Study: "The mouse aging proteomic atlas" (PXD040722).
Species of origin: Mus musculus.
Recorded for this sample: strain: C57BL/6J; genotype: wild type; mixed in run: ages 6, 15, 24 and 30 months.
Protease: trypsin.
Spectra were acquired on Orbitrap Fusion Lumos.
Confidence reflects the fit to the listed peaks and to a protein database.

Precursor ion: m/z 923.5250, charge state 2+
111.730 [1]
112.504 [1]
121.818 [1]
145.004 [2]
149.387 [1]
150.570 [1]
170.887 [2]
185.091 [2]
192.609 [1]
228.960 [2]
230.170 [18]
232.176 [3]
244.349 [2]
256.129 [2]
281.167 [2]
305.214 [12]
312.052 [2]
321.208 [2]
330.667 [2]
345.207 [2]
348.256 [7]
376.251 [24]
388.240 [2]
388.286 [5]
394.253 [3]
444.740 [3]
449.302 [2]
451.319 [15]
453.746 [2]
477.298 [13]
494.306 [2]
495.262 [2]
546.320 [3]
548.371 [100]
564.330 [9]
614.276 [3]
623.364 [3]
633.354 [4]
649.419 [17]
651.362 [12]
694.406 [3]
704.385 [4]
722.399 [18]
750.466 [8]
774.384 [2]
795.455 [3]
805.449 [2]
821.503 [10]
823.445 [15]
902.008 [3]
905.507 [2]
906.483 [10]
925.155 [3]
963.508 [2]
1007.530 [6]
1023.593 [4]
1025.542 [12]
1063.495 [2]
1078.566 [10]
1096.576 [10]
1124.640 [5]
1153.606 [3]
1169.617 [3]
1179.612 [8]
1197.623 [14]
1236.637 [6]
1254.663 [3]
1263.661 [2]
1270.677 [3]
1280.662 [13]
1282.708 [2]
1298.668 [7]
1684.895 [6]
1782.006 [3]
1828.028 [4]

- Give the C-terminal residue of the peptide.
  The residue is lysine (K).

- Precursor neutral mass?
  From (m/z − 1.00728) × 2 we get 1845.035 Da.

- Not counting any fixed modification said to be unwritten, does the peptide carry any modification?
  Modified: yes (a TMTpro tag on the N-terminus and a TMTpro tag on K13).

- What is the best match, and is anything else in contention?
  (tmtpro)-ATSSATTTATTPK(tmtpro) (0.99)

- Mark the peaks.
  * 305.214 = whole tag
* 348.256 = a1+
* 376.251 = b1+
* 449.302 = a2+
* 451.319 = y1+
* 477.298 = b2+
* 546.320 = b3-H2O+
* 548.371 = y2+
* 564.330 = b3+
* 623.364 = a4+
* 633.354 = b4-H2O+
* 649.419 = y3+
* 651.362 = b4+
* 694.406 = a5+
* 704.385 = b5-H2O+
* 722.399 = b5+
* 750.466 = y4+
* 795.455 = a6+
* 821.503 = y5+
* 823.445 = b6+
* 906.483 = b7-H2O+
* 1007.530 = b8-H2O+
* 1023.593 = y7+
* 1025.542 = b8+
* 1078.566 = b9-H2O+
* 1096.576 = b9+
* 1124.640 = y8+
* 1179.612 = b10-H2O+
* 1197.623 = b10+
* 1270.677 = a11+
* 1280.662 = b11-H2O+
* 1282.708 = y10+
* 1298.668 = b11+

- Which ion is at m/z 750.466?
  The ion y4+ gives the peak at m/z 750.466; it corresponds to the last 4 residues (TTPK), charge 1+.

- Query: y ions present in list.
  y1, y2, y3, y4, y5, y7, y8 and y10.

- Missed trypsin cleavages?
  No missed sites.

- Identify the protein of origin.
  Uncharacterized protein C19orf47 homolog (2310022A10Rik, G5E8E3), residues 307 to 319.